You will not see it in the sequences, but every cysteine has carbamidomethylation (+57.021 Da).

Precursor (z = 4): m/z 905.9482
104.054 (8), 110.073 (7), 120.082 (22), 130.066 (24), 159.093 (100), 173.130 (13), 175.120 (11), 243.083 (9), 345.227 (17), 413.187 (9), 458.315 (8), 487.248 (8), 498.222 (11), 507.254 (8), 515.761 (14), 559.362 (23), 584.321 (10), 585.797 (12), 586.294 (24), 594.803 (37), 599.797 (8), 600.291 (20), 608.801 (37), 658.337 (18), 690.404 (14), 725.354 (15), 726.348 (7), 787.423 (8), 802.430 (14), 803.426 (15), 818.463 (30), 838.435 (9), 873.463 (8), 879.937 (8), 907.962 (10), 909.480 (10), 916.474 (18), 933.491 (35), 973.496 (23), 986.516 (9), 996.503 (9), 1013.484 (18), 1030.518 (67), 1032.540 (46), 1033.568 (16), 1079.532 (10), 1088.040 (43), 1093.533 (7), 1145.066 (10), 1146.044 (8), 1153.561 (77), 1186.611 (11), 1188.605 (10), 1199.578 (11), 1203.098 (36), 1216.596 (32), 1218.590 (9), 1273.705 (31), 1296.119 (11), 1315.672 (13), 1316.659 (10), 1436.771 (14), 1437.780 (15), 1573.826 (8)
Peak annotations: 175.120 (y(1) +R) | 345.227 (y(3) +GL) | 458.315 (y(4) +L) | 559.362 (y(5) +T) | 690.404 (y(6) +M) | 818.463 (y(7) +Q) | 933.491 (y(8) +D) | 1273.705 (y(12)) | 1436.771 (y(13) +Y) | 1573.826 (y(14) +H) | 787.423 (y(14)++) | 873.463 (y(16)++ +AT) | 1088.040 (y(20)++) | 1153.561 (y(21)++ +M) | 1203.098 (y(22)++ +V) | 584.321 (b(5)) | 802.430 (b(7) +FA) | 916.474 (b(8) +N) | 973.496 (b(9) +G) | 487.248 (b(9)++) | 1030.518 (b(10) +G) | 515.761 (b(10)++) | 1216.596 (b(11) +W) | 608.801 (b(11)++) | 1315.672 (b(12) +V) | 658.337 (b(12)++) | 1079.532 (y(20)-NH3++) | 1013.484 (b(10)-NH3) | 507.254 (b(10)-NH3++) | 1199.578 (b(11)-NH3) | 599.797 (b(11)-H2O++) | 600.291 (b(11)-NH3++) | 1188.605 (a(11)) | 104.054 (immonium M) | 110.073 (immonium H) | 120.082 (immonium F) | 159.093 (immonium W) | 803.426 (b(7) M+1) | 1437.780 (y(13) M+1)
Match: QGRLEFANGGWVMNDEAATHYGAIVDQMTLGLR
Match confidence: near certain
Intensity explained: 72%
Source protein: Lysosomal alpha-mannosidase (MAN2B1, O00754)
Position in protein: 145-177
Protein's organism: Homo sapiens
Neutral mass: 3619.764 Da

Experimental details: Organism(s): Homo sapiens. The sample: extract: whole proteome; method: triplex SILAC (light/medium/heavy), basic reversed-phase fractionation, Q Exactive; silac mix: light lenalidomide 1 uM, medium lenalidomide 10 uM, heavy DMSO; fraction: 01. The digest was prepared with trypsin. Ion dissociation was performed by HCD.